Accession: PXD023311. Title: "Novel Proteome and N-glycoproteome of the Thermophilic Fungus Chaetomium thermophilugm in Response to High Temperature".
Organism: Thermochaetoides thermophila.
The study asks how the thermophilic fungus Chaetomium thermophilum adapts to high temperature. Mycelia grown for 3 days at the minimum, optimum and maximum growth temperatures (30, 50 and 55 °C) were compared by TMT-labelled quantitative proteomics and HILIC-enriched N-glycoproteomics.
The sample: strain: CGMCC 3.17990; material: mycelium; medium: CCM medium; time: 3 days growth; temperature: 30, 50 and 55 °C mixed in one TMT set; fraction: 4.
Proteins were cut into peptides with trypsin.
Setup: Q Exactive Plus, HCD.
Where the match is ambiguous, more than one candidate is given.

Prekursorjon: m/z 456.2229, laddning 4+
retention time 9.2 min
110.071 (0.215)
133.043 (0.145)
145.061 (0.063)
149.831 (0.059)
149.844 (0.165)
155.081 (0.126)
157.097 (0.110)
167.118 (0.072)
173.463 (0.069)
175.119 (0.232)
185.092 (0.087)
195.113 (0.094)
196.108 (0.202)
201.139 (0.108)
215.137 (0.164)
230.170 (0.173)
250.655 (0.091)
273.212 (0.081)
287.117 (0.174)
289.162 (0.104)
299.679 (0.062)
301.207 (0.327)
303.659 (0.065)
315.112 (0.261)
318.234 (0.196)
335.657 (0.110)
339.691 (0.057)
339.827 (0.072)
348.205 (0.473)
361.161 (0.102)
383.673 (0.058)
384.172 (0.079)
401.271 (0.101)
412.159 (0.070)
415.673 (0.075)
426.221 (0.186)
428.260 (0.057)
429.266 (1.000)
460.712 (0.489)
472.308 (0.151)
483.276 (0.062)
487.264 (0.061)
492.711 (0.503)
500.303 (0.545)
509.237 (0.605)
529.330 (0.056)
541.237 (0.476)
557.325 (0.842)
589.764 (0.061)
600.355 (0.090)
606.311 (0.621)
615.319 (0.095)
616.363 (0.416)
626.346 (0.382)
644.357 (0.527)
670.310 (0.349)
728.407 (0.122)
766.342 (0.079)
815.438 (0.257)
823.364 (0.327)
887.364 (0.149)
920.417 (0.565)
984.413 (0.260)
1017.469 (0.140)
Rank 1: [TMT6plex]-AQAGSPPPGC[Carbamidomethyl]PM[Oxidation]HNR (prob. 0.99)
Modified residues: a TMT 6/10/11-plex tag on the N-terminus, carbamidomethylation on C10 and oxidation on M12
Monoisotopic mass: 1820.8613 Da
Error: +0.6 ppm
Share of listed intensity explained: 81%
Bond coverage: 13 of 14
From protein: Holocytochrome c-type synthase (CTHT_0046440, G0S9M6)
Location: 24-38
Organism: Chaetomium thermophilum
Order not fixed by the main ion series: P11-M12
Peaks accounted for: 110.071 = imm. H | 133.043 = imm. C(cam) | 145.061 = internal GS | 155.081 = internal PG | 157.097 = internal SP-28 | 167.118 = internal PP-28 | 175.119 = y1 | 185.092 = internal SP | 195.113 = internal PP | 230.170 = whole tag | 273.212 = a1 | 289.162 = y2 | 301.207 = b1 | 303.659 = y5-64^2 | 315.112 = internal PGC[Carbamidomethyl] | 335.657 = y5^2 | 361.161 = y9^3 | 383.673 = y6-64^2 | 401.271 = a2 | 415.673 = y6^2 | 426.221 = y3 | 429.266 = b2 | 460.712 = y8-64^2 | 472.308 = a3 | 483.276 = b3-17 | 492.711 = y8^2 | 500.303 = b3 | 509.237 = y9-64^2 | 529.330 = a4 | 541.237 = y9^2 | 557.325 = b4 | 589.764 = y10^2 | 606.311 = y5-64 | 616.363 = a5 | 626.346 = b5-18 | 644.357 = b5 | 670.310 = y5 | 766.342 = y6-64 | 823.364 = y7-64 | 887.364 = y7 | 920.417 = y8-64 | 984.413 = y8 | 1017.469 = y9-64